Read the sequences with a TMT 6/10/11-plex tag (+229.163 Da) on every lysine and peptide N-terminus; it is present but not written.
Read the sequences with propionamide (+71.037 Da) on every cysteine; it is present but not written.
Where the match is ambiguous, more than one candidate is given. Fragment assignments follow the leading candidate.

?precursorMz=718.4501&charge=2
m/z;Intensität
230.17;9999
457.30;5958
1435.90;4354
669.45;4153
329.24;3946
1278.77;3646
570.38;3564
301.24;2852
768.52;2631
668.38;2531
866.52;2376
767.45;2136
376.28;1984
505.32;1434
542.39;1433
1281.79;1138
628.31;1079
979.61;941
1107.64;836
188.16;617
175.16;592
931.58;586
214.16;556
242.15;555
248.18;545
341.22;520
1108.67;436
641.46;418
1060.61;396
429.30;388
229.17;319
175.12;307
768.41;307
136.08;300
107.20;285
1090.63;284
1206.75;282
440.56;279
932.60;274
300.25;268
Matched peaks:
mz,ion
376.28,y1
505.32,y2
668.38,y3
767.45,y4
866.52,y5
979.61,y6
329.24,b1
457.30,b2
570.38,b3
669.45,b4
768.52,b5
931.58,b6
1060.61,b7
1090.63,y7-NH3
301.24,a1
429.30,a2
542.39,a3
1435.90,precursor
214.16,int(QI-CO)
242.15,int(QI)
341.22,int(QIV)
136.08,immonium Y
230.17,whole tag
Likeliest peptide: VQIVVYEK, 0.99
Modifications: only the fixed ones; Calculated mass: 1434.8852 Da; Matched intensity: 82%; Protein: Prenylcysteine oxidase 1-like (Pcyox1l, Q8C7K6); Location: 53-60; Observed mass: 1434.886 Da; Order not shown by the fragments: none

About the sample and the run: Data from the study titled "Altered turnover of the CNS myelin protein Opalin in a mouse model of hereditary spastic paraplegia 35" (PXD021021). The sample analysed here came from Mus musculus. Sample details: material: brain myelin; mixed conditions: wild type and FA2H knockout at 6, 13 and 17 months. enzyme=trypsin. Data were collected on LTQ Orbitrap Velos. Processing: isotope clusters collapsed and converted to charge 1; other peaks left as measured.